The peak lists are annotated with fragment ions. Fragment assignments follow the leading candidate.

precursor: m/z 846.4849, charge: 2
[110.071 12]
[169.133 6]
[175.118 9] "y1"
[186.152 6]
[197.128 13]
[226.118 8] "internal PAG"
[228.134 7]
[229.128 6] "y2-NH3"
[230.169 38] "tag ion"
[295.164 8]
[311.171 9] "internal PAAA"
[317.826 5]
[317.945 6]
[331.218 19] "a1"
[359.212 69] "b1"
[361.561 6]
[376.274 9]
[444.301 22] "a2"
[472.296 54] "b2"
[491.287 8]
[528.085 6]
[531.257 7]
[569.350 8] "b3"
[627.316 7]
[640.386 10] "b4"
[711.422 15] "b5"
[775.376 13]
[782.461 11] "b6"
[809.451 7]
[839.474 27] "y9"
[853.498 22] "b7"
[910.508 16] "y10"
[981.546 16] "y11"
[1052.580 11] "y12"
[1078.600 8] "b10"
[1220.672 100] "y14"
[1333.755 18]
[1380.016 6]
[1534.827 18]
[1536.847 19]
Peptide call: [+229.1629]-ELPAAAAPAGPASLAR, almost certain, 99%
Formula: C72[13C]4H127N20[15N]O22
Calculated monoisotopic mass: 1690.9569 Da
Error: -1.0 ppm
Cleavages seen: 9 of 15
Protein: 6-phosphogluconolactonase (PGLS, A0ABI8AAY0)
Protein's organism: Felis catus
Observed mass: 1690.955 Da

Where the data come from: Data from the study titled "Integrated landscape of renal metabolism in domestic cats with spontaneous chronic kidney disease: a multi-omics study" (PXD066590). Organism(s): Felis catus. Recorded for this sample: material: kidney cortex. Proteins were proteolysed with trypsin. Acquisition was done on Orbitrap Fusion Lumos.